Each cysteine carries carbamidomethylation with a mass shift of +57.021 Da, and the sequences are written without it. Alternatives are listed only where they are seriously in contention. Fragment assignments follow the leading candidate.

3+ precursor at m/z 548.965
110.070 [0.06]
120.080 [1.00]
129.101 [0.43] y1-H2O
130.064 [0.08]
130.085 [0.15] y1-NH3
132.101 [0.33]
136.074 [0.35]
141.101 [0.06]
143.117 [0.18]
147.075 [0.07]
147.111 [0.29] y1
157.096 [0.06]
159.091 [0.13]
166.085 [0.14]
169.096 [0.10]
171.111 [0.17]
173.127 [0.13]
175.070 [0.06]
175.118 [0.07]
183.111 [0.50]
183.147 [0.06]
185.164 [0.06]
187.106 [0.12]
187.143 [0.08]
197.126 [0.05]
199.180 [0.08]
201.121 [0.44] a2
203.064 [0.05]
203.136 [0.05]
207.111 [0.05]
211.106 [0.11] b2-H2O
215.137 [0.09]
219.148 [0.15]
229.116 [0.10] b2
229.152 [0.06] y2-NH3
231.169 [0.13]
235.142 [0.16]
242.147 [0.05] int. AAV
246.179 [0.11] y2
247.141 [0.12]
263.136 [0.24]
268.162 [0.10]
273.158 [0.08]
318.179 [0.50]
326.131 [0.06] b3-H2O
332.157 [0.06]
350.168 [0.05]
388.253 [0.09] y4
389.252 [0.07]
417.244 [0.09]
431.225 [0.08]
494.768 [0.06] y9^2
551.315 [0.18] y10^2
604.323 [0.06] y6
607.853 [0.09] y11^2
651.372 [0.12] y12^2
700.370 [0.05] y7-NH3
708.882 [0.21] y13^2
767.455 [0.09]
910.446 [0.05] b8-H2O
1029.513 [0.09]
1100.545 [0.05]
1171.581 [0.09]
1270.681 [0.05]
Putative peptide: EVDSIIRDLTDAAVK, confident
Modifications: none
Elemental formula: C70H121N19O26
Bonds covered: 9 of 14
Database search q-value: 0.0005
Observed mass: 1643.873 Da

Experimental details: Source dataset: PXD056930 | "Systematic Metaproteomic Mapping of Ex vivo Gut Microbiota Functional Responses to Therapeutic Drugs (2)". Sample details: organism: human gut metagenome; material: feces (ex vivo cultured gut microbiota). Peptides were produced with trypsin as the protease. Acquisition: HCD on Orbitrap Exploris 480.